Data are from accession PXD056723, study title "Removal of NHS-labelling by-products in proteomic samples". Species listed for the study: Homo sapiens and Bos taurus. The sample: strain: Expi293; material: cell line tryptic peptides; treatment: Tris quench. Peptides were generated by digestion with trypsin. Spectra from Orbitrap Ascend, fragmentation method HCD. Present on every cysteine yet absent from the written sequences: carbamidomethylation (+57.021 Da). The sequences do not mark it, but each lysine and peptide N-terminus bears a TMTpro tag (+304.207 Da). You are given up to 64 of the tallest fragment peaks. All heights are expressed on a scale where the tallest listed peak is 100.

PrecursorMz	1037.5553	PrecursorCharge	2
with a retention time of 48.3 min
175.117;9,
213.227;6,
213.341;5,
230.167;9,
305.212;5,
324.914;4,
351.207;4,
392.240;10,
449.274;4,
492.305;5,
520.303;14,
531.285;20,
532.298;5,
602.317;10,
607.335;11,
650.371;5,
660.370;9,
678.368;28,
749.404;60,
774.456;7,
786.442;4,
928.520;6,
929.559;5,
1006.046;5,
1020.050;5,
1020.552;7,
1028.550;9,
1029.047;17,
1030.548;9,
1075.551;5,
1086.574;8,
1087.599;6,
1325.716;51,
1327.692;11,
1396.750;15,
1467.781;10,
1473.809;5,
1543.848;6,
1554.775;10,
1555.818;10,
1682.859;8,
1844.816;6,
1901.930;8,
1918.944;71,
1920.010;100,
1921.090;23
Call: SGASAAPAASAAAALAPSATR
Certainty: near certain, 99%
Other possibilities: n/a
PTMs: only the fixed ones
Molecular formula: C81[13C]7H149N25[15N]2O30
Monoisotopic mass: 2073.1139 Da
Precursor error: -8.6 ppm
Backbone bonds with an ion: 13 of 20
Precursor neutral mass: 2073.096 Da
Fragment matches: 175.12 y1, 305.21 cleaved tag, 392.24 b1, 449.27 b2, 492.31 a3, 520.30 b3, 531.29 y5, 602.32 y6, 607.34 b4, 650.37 a5, 660.37 b5-H2O, 678.37 b5, 749.40 b6, 786.44 y8, 928.52 y10, 1028.55 parent-H2O++, 1029.05 parent-NH3++, 1075.55 b10, 1086.57 y12, 1325.72 y15, 1396.75 y16, 1467.78 y17, 1543.85 b16, 1682.86 y20